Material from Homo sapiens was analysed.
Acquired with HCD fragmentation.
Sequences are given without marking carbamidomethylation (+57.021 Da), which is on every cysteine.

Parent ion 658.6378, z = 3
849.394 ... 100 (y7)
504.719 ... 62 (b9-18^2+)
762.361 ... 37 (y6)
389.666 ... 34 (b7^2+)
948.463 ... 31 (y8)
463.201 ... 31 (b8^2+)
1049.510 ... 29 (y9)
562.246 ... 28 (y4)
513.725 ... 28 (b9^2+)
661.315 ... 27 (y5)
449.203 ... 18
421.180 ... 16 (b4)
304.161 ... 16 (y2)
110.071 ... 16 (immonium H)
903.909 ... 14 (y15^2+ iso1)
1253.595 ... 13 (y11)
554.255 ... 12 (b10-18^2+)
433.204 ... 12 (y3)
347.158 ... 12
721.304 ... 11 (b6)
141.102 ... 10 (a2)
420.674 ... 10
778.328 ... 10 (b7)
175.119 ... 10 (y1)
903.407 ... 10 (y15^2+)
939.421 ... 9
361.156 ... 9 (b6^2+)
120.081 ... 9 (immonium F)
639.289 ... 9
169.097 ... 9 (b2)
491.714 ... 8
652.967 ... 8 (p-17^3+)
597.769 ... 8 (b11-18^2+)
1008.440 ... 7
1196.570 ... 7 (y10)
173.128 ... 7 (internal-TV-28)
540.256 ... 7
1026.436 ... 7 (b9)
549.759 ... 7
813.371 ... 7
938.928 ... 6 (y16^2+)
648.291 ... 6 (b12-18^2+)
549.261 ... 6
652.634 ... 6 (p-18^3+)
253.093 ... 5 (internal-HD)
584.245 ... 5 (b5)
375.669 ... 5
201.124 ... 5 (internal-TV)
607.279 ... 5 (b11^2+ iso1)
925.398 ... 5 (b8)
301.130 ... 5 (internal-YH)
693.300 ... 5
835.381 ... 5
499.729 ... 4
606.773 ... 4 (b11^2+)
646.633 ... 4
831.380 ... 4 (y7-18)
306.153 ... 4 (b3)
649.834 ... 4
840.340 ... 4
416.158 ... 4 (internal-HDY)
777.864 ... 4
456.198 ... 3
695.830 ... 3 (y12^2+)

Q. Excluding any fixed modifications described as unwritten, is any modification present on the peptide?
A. No reportable modification.

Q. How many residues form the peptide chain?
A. It has 17 residues.

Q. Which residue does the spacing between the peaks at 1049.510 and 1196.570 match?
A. The spacing of 147.060 matches phenylalanine (F), whose residue mass is 147.068.

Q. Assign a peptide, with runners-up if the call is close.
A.
#1 PAHDYHGFTVSTVEEER: almost certain

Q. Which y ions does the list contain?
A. y1, y2, y3, y4, y5, y6, y7, y8, y9, y10, y11, y12, y15 and y16.